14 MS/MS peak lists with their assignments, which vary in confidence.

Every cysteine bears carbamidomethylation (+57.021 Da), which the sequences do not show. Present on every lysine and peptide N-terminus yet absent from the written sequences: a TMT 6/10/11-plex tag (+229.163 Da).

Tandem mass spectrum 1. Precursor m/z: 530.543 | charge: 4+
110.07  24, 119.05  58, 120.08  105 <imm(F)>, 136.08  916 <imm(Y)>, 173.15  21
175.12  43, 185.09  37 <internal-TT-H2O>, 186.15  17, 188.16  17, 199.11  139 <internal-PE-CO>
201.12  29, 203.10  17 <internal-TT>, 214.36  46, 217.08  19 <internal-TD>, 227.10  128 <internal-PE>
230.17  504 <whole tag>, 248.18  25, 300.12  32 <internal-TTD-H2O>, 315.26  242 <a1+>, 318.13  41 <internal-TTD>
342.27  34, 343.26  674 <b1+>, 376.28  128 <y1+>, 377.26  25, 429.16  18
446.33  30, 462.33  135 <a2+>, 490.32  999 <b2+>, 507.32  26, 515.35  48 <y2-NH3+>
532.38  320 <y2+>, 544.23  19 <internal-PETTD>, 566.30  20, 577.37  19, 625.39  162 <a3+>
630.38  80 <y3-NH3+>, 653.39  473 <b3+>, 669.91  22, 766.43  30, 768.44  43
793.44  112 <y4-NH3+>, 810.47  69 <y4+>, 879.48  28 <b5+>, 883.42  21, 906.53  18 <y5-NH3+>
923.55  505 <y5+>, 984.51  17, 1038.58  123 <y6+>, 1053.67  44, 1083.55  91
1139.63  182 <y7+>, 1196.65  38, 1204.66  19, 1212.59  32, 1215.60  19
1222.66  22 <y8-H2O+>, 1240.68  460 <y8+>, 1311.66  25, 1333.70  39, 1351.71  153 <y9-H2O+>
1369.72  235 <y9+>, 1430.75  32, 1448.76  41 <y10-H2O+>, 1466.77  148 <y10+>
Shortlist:
  IFYPETTDIYDRK	99%
Intensity explained: 89%

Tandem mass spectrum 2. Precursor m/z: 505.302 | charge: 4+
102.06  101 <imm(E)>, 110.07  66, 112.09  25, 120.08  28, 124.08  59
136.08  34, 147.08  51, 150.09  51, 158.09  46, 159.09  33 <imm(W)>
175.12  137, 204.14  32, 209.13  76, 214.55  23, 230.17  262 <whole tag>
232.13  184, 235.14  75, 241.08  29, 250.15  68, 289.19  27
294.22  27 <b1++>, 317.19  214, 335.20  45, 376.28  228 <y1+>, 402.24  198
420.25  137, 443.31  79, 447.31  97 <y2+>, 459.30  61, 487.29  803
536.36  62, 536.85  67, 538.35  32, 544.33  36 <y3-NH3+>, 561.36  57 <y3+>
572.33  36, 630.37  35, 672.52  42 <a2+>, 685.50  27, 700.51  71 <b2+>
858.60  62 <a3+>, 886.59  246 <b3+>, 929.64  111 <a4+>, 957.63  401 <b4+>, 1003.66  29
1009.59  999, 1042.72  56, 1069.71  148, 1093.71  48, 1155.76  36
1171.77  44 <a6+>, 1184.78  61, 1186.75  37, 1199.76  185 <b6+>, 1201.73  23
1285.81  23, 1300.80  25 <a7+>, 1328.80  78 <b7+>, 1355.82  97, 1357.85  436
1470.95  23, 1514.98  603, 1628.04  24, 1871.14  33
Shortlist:
  KIWALEEENAK	99%
Intensity explained: 28%

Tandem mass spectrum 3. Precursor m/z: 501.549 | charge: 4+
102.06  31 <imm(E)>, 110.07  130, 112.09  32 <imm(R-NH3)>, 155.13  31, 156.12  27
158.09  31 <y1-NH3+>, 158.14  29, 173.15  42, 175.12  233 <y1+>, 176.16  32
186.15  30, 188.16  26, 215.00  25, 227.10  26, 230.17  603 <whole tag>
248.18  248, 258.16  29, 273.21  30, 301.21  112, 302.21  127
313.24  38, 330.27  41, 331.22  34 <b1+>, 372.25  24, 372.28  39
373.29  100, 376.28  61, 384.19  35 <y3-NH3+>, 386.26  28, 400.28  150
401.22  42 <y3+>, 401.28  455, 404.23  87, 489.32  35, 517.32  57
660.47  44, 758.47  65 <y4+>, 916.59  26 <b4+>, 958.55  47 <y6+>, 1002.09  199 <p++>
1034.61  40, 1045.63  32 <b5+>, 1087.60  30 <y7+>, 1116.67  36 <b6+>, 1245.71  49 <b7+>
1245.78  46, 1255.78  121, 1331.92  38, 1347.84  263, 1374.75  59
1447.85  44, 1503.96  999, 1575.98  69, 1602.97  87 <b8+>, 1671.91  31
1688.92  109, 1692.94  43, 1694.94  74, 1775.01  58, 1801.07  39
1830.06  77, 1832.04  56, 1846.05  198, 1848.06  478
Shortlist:
  TVKEEAEKPER	90%
Intensity explained: 25%

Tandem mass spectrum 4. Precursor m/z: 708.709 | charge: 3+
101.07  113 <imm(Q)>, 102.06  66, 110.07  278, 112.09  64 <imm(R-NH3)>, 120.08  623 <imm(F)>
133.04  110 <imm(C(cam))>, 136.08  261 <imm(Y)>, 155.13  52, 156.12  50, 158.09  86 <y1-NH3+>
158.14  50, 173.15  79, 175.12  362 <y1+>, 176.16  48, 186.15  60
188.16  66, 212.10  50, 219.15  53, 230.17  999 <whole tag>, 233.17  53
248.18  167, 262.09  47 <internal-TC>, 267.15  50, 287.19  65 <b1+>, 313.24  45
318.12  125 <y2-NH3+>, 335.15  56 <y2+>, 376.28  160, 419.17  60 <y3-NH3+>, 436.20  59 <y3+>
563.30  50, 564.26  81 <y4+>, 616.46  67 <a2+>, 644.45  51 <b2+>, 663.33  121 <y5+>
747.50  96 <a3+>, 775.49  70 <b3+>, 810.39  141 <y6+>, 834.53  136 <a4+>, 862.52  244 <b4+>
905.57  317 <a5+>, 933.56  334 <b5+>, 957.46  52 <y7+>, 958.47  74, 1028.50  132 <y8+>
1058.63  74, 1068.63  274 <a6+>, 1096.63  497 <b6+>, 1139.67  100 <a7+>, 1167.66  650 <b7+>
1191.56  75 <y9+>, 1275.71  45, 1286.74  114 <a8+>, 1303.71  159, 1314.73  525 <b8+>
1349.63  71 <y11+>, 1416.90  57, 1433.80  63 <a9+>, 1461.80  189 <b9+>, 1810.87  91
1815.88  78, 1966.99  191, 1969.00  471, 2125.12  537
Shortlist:
  GKMSAYAFFVQTCR	99%
Intensity explained: 70%

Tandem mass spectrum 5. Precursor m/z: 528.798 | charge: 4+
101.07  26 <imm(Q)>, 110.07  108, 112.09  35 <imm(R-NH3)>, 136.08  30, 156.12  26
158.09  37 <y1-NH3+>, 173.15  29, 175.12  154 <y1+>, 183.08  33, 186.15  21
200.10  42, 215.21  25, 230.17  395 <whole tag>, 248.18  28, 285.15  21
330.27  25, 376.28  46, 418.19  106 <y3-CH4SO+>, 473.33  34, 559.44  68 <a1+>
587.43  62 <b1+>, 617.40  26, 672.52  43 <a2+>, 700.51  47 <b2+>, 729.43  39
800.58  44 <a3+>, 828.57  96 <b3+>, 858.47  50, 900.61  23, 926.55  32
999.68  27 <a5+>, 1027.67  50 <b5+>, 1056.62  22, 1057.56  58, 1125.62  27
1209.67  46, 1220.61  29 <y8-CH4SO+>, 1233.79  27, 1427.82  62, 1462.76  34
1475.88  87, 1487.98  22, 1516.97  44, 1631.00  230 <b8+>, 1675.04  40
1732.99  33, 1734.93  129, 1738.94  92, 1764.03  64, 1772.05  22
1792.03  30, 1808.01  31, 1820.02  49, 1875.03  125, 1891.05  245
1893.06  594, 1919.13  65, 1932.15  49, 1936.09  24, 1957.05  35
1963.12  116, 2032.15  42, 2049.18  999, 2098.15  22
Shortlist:
  KLQAQMKDCM(+15.99)R	60%
  KLQAQM(+15.99)KDCMR	40%

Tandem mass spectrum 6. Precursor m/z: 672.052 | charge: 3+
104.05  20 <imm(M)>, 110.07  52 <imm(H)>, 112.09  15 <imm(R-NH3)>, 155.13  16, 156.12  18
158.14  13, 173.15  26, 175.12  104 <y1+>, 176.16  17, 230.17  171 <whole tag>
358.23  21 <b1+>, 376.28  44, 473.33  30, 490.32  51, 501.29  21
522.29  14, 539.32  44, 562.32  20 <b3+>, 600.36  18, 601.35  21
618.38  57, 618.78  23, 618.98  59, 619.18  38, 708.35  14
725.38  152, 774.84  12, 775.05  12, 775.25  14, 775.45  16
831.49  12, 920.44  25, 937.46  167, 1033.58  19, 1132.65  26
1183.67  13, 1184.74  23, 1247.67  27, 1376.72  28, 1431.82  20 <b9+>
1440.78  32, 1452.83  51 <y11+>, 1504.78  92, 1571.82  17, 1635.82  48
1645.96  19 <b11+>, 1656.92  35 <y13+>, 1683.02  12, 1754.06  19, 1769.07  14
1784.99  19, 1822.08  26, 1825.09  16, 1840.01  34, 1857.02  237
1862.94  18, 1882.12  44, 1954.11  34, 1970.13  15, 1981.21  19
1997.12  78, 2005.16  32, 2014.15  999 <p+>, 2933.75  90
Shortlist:
  QGFPMKQGVLTHGR	90%
Intensity explained: 44%

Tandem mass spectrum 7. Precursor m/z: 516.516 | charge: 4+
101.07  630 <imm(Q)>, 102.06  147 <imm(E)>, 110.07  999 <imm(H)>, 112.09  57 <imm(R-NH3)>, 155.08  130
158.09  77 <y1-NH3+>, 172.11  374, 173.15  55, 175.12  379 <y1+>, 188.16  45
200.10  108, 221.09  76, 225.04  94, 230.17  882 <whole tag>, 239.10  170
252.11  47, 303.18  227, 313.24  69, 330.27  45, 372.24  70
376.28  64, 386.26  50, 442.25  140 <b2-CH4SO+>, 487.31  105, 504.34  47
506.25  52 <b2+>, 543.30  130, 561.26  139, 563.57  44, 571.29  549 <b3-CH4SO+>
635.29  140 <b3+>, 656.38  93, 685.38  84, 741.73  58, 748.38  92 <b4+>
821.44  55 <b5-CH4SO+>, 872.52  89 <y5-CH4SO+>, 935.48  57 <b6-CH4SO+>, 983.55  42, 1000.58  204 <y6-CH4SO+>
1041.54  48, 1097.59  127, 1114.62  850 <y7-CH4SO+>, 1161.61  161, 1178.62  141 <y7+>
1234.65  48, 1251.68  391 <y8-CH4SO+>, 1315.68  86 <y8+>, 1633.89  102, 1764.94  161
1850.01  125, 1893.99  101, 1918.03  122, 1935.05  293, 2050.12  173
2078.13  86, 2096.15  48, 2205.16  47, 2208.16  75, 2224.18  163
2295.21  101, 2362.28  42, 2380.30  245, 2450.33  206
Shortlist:
  M(+15.99)EELHNQEM(+15.99)QKR	90%
Intensity explained: 55%

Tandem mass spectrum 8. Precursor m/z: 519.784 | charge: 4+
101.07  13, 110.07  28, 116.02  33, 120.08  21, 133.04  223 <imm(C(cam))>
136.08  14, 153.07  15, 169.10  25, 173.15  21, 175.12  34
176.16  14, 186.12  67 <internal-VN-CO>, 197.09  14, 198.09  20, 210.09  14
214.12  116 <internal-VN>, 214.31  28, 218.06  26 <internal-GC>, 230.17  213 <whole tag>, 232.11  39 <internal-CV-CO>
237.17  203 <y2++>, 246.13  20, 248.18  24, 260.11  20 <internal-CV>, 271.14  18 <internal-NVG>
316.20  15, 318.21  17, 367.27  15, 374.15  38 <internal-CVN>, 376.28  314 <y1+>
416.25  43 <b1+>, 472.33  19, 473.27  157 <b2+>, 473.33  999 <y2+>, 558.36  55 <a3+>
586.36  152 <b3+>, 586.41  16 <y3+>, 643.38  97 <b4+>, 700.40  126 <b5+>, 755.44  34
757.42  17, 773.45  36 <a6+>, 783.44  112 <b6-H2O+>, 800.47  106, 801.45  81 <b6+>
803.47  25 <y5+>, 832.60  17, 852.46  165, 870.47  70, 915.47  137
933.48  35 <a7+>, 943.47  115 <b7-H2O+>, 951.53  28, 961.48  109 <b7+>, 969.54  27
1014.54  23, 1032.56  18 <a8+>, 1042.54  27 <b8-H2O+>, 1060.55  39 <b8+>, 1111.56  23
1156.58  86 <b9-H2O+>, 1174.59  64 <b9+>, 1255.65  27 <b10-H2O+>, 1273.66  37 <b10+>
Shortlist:
  WGLGGTCVNVGCIPK	99%
Intensity explained: 78%

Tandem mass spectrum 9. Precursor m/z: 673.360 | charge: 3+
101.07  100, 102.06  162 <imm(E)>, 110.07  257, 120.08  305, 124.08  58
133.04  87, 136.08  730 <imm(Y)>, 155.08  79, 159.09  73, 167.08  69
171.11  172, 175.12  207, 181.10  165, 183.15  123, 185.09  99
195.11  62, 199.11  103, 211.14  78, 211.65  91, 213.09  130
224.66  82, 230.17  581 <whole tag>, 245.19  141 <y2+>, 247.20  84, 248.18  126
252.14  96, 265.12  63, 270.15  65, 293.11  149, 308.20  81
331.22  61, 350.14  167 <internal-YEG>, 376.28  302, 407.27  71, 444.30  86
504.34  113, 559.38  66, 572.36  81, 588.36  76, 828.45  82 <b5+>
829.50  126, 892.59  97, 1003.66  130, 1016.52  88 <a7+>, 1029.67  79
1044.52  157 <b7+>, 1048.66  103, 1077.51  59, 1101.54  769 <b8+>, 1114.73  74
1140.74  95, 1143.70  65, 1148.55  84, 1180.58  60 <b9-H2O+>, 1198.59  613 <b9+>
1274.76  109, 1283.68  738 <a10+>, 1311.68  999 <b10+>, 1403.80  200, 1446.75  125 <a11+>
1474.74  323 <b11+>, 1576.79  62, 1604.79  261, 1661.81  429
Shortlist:
  RESPESEGPIYEGLIL	90%
Intensity explained: 50%

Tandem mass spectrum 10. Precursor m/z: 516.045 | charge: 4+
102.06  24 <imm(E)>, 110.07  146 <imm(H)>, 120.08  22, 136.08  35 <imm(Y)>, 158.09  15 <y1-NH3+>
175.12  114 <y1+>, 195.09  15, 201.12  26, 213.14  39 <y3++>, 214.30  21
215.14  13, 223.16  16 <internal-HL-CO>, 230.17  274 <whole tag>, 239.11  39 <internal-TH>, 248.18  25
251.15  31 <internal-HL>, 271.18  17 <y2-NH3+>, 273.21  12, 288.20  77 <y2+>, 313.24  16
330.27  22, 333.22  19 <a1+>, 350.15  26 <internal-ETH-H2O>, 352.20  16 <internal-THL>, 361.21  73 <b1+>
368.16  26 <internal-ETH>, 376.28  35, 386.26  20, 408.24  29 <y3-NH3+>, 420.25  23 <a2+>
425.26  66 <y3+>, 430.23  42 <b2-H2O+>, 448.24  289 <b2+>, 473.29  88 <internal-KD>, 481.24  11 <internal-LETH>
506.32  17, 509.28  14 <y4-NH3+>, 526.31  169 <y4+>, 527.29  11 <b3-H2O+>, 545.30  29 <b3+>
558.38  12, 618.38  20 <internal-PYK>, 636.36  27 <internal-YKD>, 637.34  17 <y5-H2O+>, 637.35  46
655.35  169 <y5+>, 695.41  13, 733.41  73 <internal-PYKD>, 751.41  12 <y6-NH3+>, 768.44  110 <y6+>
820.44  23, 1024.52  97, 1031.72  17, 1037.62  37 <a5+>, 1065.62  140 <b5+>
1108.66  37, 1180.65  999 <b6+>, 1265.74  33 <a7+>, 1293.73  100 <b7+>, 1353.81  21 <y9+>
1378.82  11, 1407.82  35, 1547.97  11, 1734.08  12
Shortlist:
  MSPYKDILETHLR	99%
Intensity explained: 86%

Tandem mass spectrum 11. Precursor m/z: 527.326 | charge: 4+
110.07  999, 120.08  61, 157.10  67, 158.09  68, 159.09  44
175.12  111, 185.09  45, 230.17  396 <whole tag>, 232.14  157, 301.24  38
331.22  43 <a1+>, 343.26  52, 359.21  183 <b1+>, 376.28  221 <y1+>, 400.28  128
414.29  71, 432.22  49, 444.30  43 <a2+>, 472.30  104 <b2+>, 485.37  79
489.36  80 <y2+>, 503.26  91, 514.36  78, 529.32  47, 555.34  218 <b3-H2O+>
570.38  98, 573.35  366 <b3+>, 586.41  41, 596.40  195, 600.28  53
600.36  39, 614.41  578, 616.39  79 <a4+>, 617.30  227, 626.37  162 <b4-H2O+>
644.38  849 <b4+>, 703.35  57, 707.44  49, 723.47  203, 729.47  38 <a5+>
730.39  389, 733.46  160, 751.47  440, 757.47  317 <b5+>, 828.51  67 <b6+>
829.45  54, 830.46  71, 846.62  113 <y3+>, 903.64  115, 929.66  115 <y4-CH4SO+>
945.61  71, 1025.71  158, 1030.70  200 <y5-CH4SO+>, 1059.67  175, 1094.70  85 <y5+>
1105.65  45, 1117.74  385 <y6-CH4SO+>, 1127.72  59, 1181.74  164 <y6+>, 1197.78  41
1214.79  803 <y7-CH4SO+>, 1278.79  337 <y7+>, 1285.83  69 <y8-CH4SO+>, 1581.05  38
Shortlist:
  EITALAPSTM(+15.99)KIK	99%
Intensity explained: 50%

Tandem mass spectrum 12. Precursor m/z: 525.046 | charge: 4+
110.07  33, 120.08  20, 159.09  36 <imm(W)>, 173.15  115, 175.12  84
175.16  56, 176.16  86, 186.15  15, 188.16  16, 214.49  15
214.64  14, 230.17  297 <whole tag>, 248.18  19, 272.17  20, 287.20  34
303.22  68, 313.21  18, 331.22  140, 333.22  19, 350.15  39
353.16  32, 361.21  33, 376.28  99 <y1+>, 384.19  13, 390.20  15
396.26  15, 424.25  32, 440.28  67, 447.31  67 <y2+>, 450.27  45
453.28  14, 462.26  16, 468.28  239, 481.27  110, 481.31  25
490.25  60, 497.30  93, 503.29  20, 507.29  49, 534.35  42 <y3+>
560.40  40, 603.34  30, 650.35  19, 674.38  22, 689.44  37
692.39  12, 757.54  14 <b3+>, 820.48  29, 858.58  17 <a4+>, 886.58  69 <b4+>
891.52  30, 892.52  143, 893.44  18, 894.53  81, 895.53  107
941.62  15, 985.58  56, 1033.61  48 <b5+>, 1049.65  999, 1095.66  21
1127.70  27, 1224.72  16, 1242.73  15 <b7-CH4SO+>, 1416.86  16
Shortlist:
  KLGEM(+15.99)WSEQSAK	90%
Intensity explained: 17%

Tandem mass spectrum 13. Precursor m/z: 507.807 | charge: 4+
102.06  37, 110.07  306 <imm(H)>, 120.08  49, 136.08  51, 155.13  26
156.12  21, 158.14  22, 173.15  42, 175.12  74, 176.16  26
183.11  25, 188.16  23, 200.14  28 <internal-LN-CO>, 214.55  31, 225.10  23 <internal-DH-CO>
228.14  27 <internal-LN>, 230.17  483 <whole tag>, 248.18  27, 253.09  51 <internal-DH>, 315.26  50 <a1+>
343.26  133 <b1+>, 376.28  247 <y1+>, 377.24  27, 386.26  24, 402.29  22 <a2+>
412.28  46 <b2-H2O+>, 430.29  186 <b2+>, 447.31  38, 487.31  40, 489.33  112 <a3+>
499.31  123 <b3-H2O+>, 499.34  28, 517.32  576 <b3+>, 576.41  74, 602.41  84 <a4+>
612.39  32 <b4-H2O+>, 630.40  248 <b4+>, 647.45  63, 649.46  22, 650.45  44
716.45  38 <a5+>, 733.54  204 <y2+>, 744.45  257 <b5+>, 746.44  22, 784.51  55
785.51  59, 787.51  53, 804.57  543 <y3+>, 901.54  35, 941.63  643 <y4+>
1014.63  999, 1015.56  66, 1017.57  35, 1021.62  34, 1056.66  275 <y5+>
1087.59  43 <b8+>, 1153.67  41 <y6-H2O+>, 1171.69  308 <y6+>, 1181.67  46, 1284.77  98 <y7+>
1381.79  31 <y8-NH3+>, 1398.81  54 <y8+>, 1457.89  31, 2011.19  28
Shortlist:
  LSSLNLDDHAKK	99%
Intensity explained: 70%

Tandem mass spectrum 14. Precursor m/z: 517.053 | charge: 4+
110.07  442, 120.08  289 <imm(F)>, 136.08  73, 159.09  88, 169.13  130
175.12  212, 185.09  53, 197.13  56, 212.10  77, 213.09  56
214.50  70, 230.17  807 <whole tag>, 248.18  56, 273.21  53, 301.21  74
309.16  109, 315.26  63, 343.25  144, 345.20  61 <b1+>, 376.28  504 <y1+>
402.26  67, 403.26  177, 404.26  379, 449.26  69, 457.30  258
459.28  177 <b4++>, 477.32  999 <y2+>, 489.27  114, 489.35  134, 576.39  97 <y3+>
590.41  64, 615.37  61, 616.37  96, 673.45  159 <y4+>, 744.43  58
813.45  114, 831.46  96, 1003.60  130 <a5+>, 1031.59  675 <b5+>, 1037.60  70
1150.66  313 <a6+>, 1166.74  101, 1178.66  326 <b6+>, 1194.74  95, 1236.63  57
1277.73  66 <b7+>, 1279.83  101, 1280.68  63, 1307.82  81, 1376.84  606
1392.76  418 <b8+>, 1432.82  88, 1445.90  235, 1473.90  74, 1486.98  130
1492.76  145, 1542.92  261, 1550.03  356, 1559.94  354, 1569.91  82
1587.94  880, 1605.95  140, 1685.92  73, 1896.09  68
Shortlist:
  DSQKNFVDPVTK	99%
Intensity explained: 40%

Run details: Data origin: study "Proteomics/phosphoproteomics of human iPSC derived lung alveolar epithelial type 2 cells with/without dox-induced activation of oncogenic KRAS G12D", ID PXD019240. The biological material was derived from Homo sapiens. The proteins had been digested by trypsin. Mass spectrometer: Q Exactive HF-X. Processing: isotope clusters collapsed and converted to charge 1; other peaks left as measured.